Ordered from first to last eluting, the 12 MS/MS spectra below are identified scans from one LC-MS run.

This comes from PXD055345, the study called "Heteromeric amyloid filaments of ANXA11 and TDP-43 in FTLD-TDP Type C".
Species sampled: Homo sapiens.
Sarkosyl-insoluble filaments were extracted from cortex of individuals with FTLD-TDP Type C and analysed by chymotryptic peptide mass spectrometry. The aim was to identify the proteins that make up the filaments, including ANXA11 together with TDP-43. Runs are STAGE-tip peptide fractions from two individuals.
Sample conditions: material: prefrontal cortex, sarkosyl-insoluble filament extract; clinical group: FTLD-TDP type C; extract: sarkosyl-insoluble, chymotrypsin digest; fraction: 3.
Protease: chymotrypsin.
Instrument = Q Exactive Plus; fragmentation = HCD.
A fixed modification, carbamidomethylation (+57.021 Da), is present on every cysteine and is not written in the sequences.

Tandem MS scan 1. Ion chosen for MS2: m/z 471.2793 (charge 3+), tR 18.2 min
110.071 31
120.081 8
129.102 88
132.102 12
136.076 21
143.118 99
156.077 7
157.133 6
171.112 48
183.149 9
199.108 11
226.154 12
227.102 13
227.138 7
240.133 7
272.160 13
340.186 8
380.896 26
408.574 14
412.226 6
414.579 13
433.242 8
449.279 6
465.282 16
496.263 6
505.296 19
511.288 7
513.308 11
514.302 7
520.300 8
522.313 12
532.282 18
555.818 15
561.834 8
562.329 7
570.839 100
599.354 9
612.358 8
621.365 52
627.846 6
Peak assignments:
m/z 132.10: y1
m/z 522.31: y9^2
m/z 570.84: y10^2
m/z 380.90: y10^3
m/z 621.37: y11^2
m/z 414.58: y11^3
m/z 171.11: b2
m/z 272.16: b3
m/z 449.28: y8-NH3^2
m/z 513.31: y9-H2O^2
m/z 561.83: y10-H2O^2
m/z 562.33: y10-NH3^2
m/z 612.36: y11-H2O^2
m/z 143.12: a2
m/z 199.11: internal-TP
m/z 227.10: internal-PE
Proposed sequence: GLTPEQKQKKAAL 0.90
Molecular formula: C62H110N18O19; Error: -2.4 ppm; Residues the ladder does not order: G1-L2, E5-A12

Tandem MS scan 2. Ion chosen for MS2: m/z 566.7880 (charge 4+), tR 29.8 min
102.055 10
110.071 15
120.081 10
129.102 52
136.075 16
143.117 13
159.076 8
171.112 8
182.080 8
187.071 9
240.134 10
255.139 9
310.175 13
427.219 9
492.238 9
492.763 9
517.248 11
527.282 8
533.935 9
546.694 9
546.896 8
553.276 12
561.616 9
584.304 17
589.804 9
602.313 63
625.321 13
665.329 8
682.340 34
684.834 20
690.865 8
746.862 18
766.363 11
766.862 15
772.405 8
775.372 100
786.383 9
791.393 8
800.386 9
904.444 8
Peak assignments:
m/z 182.08: y1
m/z 310.18: y2
m/z 791.39: y6
m/z 589.80: y9^2
m/z 625.32: y10^2
m/z 682.34: y11^2
m/z 746.86: y12^2
m/z 775.37: y13^2
m/z 517.25: y13^3
m/z 602.31: b6
m/z 772.41: b8
m/z 766.36: y13-H2O^2
m/z 766.86: y13-NH3^2
m/z 527.28: b5-H2O
m/z 584.30: b6-H2O
m/z 904.44: b17-H2O^2
m/z 143.12: internal-GL-CO
m/z 159.08: internal-GE-CO
m/z 171.11: internal-GL
m/z 187.07: internal-GE
m/z 102.06: E immonium
m/z 110.07: H immonium
m/z 136.08: Y immonium
Proposed sequence: KDLTSGLGENACVKKSHEKY 0.90
Molecular formula: C96H158N28O33S; Error: -1.7 ppm; Residues the ladder does not order: K1-G6, C12-K14, K15-E18

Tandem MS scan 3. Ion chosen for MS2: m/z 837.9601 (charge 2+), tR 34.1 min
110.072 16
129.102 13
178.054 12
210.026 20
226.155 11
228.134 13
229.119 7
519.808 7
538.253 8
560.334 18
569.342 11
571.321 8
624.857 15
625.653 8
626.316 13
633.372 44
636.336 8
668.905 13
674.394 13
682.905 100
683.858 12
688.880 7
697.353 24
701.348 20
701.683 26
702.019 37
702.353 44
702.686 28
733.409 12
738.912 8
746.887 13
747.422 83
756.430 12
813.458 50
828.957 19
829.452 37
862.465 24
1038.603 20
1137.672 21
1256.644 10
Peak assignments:
m/z 538.25: y4
m/z 862.47: y7
m/z 571.32: b5
m/z 813.46: b8
m/z 1038.60: b10
m/z 519.81: b10^2
m/z 1137.67: b11
m/z 569.34: b11^2
m/z 633.37: b12^2
m/z 682.91: b13^2
m/z 747.42: b14^2
m/z 560.33: b11-H2O^2
m/z 624.86: b12-NH3^2
m/z 674.39: b13-NH3^2
m/z 738.91: b14-NH3^2
m/z 828.96: precursor-H2O^2
m/z 829.45: precursor-NH3^2
m/z 226.16: internal-KP
m/z 228.13: internal-VQ
m/z 229.12: internal-VE
Proposed sequence: RVVSEGGKPKVQVEY 0.99
Molecular formula: C74H123N21O23; Error: -2.6 ppm; Residues the ladder does not order: R1-E5, G6-K8, P9-K10

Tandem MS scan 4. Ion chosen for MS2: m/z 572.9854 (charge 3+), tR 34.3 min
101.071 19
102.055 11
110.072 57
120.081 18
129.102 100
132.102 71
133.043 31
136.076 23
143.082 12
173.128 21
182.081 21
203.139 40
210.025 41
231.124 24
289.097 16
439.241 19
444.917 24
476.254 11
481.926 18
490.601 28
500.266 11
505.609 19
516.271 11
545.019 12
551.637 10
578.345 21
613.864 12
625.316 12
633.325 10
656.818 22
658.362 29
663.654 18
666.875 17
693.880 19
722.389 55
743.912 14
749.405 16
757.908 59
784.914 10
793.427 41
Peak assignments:
m/z 132.10: y1
m/z 203.14: y2
m/z 578.35: b11^2
m/z 658.36: b12^2
m/z 722.39: b13^2
m/z 757.91: b14^2
m/z 793.43: b15^2
m/z 784.91: b15-NH3^2
m/z 173.13: a2
m/z 101.07: Q immonium
m/z 102.06: E immonium
m/z 133.04: C(cam) immonium
Proposed sequence: LSRKAAAKESLCQAAL 0.90
Molecular formula: C72H129N23O23S; Error: -0.5 ppm; Residues the ladder does not order: L1-L11

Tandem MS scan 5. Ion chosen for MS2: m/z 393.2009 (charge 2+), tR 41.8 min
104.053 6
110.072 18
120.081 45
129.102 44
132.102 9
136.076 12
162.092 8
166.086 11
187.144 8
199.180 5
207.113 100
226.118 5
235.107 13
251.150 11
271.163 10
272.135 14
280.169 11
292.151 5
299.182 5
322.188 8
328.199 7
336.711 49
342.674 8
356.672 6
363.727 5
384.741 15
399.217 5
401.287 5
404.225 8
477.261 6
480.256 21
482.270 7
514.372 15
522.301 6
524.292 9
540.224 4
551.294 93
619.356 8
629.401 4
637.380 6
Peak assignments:
m/z 166.09: y1
m/z 480.26: y4
m/z 551.29: y5
m/z 235.11: b2
m/z 207.11: a2
m/z 299.18: internal-AAR
m/z 120.08: F immonium
Proposed sequence: SFAARSF 0.90
Molecular formula: C36H52N10O10; Error: +0.6 ppm; Residues the ladder does not order: S1-F2, A4-S6

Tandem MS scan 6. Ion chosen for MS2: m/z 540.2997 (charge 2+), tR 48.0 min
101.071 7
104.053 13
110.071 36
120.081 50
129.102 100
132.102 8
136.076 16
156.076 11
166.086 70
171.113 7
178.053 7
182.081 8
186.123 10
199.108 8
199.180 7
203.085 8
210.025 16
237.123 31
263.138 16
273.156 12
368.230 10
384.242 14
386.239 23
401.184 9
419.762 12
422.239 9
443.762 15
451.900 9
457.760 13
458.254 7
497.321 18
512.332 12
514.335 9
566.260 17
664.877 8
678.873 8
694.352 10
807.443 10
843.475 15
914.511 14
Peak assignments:
m/z 166.09: y1
m/z 237.12: y2
m/z 566.26: y5
m/z 694.35: y6
m/z 807.44: y7
m/z 273.16: b3
m/z 386.24: b4
m/z 514.34: b5
m/z 843.48: b8
m/z 422.24: b8^2
m/z 914.51: b9
m/z 457.76: b9^2
m/z 368.23: b4-H2O
m/z 171.11: internal-PT-CO
m/z 186.12: internal-GK
m/z 199.11: internal-PT
m/z 203.09: internal-MA
m/z 401.18: internal-PTMA
m/z 104.05: M immonium
m/z 120.08: F immonium
Proposed sequence: SGKLKPTMAF 0.99
Molecular formula: C49H82N12O13S; Error: +0.3 ppm; Residues the ladder does not order: S1-K3, P6-M8

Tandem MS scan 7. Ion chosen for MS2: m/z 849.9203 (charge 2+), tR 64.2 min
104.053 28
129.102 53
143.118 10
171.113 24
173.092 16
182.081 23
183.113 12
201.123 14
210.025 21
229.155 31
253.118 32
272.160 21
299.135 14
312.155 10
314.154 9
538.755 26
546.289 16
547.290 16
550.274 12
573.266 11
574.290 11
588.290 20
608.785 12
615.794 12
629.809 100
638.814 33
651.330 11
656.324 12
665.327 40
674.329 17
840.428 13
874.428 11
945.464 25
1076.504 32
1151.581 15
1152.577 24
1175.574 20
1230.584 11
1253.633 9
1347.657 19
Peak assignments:
m/z 182.08: y1
m/z 253.12: y2
m/z 201.12: b2
m/z 874.43: b10
m/z 945.46: b11
m/z 1076.50: b12
m/z 538.76: b12^2
m/z 1175.57: b13
m/z 588.29: b13^2
m/z 638.81: b14^2
m/z 1347.66: b15
m/z 674.33: b15^2
m/z 183.11: b2-H2O
m/z 312.16: b3-H2O
m/z 629.81: b14-H2O^2
m/z 665.33: b15-H2O^2
m/z 143.12: internal-AV-CO
m/z 171.11: internal-AV
m/z 173.09: internal-TA
m/z 272.16: internal-VTA
m/z 104.05: M immonium
Proposed sequence: LSESGSGKGAAMVTAVAY 0.99
Molecular formula: C72H119N19O26S; Error: -2.0 ppm; Residues the ladder does not order: L1-S2, E3-A10

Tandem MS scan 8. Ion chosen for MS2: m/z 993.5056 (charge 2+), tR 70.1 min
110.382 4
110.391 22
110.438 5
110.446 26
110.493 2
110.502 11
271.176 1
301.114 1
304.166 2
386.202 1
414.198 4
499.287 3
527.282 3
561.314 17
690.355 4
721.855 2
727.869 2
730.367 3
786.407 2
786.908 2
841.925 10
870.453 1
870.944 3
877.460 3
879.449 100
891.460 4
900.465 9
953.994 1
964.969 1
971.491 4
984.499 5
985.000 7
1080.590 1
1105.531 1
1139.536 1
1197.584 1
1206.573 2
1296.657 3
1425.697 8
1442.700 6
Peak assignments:
m/z 304.17: y2
m/z 561.31: y4
m/z 690.36: y5
m/z 1105.53: y9
m/z 1206.57: y10
m/z 730.37: y12^2
m/z 786.91: y13^2
m/z 879.45: y16^2
m/z 414.20: b5
m/z 527.28: b6
m/z 1296.66: b13
m/z 1425.70: b14
m/z 841.93: b16^2
m/z 891.46: b17^2
m/z 1442.70: y12-NH3
m/z 721.86: y12-NH3^2
m/z 870.94: y16-NH3^2
m/z 386.20: a5
m/z 499.29: a6
m/z 984.50: precursor-H2O^2
m/z 985.00: precursor-NH3^2
m/z 301.11: internal-DAGG
Proposed sequence: LDAGGIPRTAQSEETRVW 0.99
Molecular formula: C85H136N26O29; Error: -0.0 ppm; Residues the ladder does not order: L1-D2, A3-G5, P7-R8, A10-E13, T15-R16

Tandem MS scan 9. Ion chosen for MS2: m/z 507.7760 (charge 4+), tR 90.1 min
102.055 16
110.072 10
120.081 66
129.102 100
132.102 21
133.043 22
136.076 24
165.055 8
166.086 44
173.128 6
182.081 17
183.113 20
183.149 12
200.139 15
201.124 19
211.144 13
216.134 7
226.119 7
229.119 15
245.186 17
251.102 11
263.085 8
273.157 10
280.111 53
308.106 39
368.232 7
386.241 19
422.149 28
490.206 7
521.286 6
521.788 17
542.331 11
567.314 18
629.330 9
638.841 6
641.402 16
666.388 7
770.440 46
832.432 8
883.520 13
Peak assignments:
m/z 182.08: y1
m/z 567.31: y5
m/z 666.39: y6
m/z 229.12: b2
m/z 201.12: a2
m/z 102.06: E immonium
m/z 133.04: C(cam) immonium
m/z 136.08: Y immonium
Proposed sequence: LDYKNICKVVEVGSKIY 0.90
Molecular formula: C92H150N22O27S; Error: -0.6 ppm; Residues the ladder does not order: L1-D2, Y3-E11, G13-I16

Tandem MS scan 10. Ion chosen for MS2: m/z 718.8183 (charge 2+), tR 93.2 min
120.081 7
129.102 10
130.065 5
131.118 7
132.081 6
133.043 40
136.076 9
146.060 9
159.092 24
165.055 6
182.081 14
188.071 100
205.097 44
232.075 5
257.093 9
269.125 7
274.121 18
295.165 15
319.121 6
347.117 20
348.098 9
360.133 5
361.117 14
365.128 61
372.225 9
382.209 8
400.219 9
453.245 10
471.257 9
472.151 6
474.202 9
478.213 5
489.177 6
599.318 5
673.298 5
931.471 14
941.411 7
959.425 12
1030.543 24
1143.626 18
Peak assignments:
m/z 205.10: y1
m/z 365.13: y2
m/z 478.21: y3
m/z 400.22: b5
m/z 471.26: b6
m/z 599.32: b7
m/z 959.43: b10
m/z 347.12: y2-H2O
m/z 269.13: b4-H2O
m/z 382.21: b5-H2O
m/z 453.25: b6-H2O
m/z 941.41: b10-H2O
m/z 372.23: a5
m/z 360.13: internal-AQC
m/z 361.12: internal-CAE
m/z 474.20: internal-CAEL
m/z 489.18: internal-QCAE
m/z 133.04: C(cam) immonium
m/z 159.09: W immonium
Proposed sequence: GATGLAQCAELCW 0.99
Molecular formula: C60H93N17O20S2; Error: -0.3 ppm; Residues the ladder does not order: G1-L5, C8-E10

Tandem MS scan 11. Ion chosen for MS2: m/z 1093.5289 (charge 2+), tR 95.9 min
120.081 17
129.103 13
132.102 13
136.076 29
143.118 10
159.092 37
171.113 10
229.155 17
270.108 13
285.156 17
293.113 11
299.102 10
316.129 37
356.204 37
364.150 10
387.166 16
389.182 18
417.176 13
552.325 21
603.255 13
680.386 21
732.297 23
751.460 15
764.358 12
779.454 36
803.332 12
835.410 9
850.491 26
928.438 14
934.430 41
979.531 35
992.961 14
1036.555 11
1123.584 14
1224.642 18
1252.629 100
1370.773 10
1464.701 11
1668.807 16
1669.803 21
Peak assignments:
m/z 132.10: y1
m/z 934.43: y8
m/z 356.20: b3
m/z 552.33: b5
m/z 680.39: b6
m/z 779.45: b7
m/z 850.49: b8
m/z 979.53: b9
m/z 1036.56: b10
m/z 1123.58: b11
m/z 1252.63: b12
m/z 1464.70: b14
m/z 1668.81: b16
m/z 751.46: a7
m/z 1224.64: a12
m/z 143.12: internal-VA-CO
m/z 171.11: internal-VA
m/z 270.11: internal-PDG
m/z 316.13: internal-WE
m/z 387.17: internal-WEA
m/z 417.18: internal-PDGF
m/z 603.26: internal-PDGFW
m/z 732.30: internal-PDGFWE
m/z 120.08: F immonium
m/z 159.09: W immonium
m/z 1669.80: b16 isotope
Proposed sequence: RAQPVQVAEGSEPDGFWEAL 0.99
Molecular formula: C97H144N26O32; Error: -0.3 ppm; Residues the ladder does not order: R1-Q3, P4-V5, P13-D14, G15-F16, W17-A19

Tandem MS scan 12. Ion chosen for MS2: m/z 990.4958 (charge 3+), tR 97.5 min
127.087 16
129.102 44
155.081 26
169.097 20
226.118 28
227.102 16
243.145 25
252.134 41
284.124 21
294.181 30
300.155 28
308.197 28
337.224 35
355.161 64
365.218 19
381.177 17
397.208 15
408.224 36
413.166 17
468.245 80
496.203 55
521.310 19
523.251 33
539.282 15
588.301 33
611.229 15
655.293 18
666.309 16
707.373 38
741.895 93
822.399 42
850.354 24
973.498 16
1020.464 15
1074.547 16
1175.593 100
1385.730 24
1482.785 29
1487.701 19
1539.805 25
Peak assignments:
m/z 294.18: y2
m/z 408.22: y3
m/z 521.31: y4
m/z 1175.59: y10
m/z 588.30: y10^2
m/z 1385.73: y12
m/z 1482.79: y13
m/z 741.90: y13^2
m/z 1539.81: y14
m/z 1074.55: y20^2
m/z 300.16: b3
m/z 397.21: b4
m/z 468.25: b5
m/z 707.37: b8
m/z 822.40: b9
m/z 1487.70: b16
m/z 127.09: internal-PG-CO
m/z 155.08: internal-PG
m/z 169.10: internal-PA
m/z 227.10: internal-PE
m/z 243.15: internal-NK
m/z 252.13: internal-PGP
m/z 284.12: internal-ADP
m/z 308.20: internal-PPI
m/z 355.16: internal-ADPA
m/z 365.22: internal-IGPP
m/z 381.18: internal-DPAP
m/z 413.17: internal-PEAD
m/z 496.20: internal-PGPED
m/z 523.25: internal-PAPAAD
m/z 655.29: internal-PEADEL
Proposed sequence: LADPAPAADPGPEDIGPPIPEADELLNKF 0.90
Molecular formula: C134H205N31O45; Error: -1.7 ppm; Residues the ladder does not order: L1-D3, P6-A8, P10-I15, P18-I19, P20-L25, K28-F29